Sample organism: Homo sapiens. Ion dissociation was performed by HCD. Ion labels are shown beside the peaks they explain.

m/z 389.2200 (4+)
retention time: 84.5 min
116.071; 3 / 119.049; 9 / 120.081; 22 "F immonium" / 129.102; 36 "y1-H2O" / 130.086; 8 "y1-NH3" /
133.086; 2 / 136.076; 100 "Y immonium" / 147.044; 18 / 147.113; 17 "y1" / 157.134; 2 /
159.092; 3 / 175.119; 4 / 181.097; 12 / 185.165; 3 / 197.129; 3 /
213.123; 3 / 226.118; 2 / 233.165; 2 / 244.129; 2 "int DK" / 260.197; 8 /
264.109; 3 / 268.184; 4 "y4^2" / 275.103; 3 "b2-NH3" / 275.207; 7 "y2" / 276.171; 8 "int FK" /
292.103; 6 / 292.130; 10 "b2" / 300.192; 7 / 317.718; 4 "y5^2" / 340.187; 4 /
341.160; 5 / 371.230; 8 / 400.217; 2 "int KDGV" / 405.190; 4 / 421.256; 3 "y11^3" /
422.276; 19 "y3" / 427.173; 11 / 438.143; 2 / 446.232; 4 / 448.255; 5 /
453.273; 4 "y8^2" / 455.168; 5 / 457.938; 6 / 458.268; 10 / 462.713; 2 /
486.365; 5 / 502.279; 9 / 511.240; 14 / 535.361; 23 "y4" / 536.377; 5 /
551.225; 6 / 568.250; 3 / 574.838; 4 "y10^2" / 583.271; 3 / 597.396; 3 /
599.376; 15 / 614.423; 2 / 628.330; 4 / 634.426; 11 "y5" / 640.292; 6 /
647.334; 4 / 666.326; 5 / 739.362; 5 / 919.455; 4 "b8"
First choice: YQLDKDGVVLFKK with an M+1 precursor
ID confidence: likely
Competing matches: YQ(deam)LDKDGVVLFKK (long shot)
Deamidation and a 13C precursor both add about 1 Da.
From protein: Protein disulfide-isomerase (P4HB, P07237) | Taxon: Homo sapiens